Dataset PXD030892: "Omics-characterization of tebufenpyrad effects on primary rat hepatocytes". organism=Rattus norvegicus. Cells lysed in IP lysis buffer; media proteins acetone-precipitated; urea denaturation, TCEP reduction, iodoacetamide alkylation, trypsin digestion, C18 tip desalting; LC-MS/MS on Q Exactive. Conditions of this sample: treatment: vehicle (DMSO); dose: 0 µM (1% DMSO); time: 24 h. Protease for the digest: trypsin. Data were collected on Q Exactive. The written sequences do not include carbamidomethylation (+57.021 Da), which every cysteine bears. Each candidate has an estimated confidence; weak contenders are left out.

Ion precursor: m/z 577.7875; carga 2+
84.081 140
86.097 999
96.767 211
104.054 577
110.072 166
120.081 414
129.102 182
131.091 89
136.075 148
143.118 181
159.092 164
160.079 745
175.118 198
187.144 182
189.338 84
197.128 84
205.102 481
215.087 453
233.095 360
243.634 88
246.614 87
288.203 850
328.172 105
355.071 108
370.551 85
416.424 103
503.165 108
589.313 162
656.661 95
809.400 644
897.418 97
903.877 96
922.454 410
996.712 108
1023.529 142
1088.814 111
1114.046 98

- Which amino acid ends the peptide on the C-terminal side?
  Arginine [R].

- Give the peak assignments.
  175.118 y1 +R, 288.203 y2 +I, 589.313 y4 +WD, 809.400 y6 +GY, 1023.529 y8 +TL, 233.095 b2 +MT, 215.087 b2-H2O, 328.172 b3-H2O, 205.102 a2, 86.097 imm(L/I), 104.054 imm(M), 136.075 imm(Y), 159.092 imm(W)

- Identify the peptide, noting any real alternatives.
  MTLGYWDIR
Confidence: confident

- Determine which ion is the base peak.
  m/z 86.097: imm(L/I), the immonium ion of leucine or isoleucine.

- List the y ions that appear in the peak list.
  y1, y2, y4, y6 and y8.

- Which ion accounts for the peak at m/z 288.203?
  The peak at m/z 288.203 comes from y2, that is, the last 2 residues (IR), charge 1+.

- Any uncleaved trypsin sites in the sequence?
  No site was missed.